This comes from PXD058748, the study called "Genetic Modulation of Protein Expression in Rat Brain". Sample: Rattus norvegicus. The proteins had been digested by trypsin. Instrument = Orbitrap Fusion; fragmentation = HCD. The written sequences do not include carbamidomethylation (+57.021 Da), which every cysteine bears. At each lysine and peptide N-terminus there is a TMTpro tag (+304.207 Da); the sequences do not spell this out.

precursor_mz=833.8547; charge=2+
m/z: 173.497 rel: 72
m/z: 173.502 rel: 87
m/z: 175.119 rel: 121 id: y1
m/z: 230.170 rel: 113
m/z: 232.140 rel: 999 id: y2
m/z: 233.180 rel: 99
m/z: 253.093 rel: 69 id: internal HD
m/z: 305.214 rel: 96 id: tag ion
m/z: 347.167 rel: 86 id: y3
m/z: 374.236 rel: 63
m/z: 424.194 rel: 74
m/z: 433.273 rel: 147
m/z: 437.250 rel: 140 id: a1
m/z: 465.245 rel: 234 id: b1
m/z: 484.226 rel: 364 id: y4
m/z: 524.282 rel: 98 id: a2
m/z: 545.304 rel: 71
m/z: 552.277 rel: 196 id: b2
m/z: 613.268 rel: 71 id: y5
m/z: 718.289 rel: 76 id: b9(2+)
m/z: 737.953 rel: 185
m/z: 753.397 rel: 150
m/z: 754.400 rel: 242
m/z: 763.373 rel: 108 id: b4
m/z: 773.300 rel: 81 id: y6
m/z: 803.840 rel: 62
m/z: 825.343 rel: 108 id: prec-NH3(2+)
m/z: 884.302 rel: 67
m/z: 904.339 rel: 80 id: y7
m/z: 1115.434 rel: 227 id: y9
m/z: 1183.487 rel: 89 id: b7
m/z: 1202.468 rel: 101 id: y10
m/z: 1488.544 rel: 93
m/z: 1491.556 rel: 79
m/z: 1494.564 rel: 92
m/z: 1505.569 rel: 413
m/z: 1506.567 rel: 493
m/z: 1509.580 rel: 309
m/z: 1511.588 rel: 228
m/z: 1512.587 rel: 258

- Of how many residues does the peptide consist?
  A total of 11 residues.

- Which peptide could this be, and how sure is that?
  CSPNMCEHDGR
Reliability: confident
Competing matches: -

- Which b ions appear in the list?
  b1, b2, b4, b7 and b9.

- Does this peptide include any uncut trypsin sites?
  No site was missed.